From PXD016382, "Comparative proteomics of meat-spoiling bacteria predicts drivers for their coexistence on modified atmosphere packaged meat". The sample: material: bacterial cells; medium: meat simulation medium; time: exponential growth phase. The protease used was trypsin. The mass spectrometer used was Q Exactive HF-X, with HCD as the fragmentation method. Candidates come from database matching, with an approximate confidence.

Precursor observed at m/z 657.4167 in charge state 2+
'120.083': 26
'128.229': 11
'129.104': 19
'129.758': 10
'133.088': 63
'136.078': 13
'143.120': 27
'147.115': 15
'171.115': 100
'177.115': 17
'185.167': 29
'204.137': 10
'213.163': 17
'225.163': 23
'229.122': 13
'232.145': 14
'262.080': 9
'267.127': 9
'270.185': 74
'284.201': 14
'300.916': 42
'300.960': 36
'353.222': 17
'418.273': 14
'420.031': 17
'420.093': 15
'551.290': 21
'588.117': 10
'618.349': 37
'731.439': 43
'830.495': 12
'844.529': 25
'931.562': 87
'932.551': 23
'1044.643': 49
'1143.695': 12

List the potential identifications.
VAVLSILAETLGK
Estimated confidence: high

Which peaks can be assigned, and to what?
b2 (171.115), y9 (931.562), b3 (270.185), y10 (1044.643), y7 (731.439), y6 (618.349), internal VL-CO (185.167), a2 (143.120), y8 (844.529), y1-H2O (129.104), internal VL (213.163), y1 (147.115), y4 (418.273), internal AVL (284.201), y2 (204.137)

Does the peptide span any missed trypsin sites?
Zero missed sites.

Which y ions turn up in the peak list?
y1, y2, y4, y6, y7, y8, y9 and y10.

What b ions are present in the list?
b2 and b3.